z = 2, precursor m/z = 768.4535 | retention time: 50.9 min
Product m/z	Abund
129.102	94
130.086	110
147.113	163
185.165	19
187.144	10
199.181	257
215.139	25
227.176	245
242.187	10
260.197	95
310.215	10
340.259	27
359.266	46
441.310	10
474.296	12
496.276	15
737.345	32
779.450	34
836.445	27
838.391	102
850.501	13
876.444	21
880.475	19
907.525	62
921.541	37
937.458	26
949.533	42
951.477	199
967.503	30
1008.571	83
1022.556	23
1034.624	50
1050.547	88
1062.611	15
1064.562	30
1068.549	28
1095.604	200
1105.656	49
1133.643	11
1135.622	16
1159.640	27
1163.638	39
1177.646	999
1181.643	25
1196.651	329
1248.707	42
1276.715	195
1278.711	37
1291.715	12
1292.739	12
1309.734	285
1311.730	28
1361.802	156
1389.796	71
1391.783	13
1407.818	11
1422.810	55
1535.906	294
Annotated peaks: nothing assigned
Top hit: no reliable match
Measured neutral mass: 1534.892 Da

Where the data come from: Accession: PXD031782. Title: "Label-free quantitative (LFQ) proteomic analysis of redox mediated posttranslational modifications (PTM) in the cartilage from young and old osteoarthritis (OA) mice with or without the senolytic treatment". Organism(s): Mus musculus. Enzymatic digestion was performed using trypsin. Run on Q Exactive HF.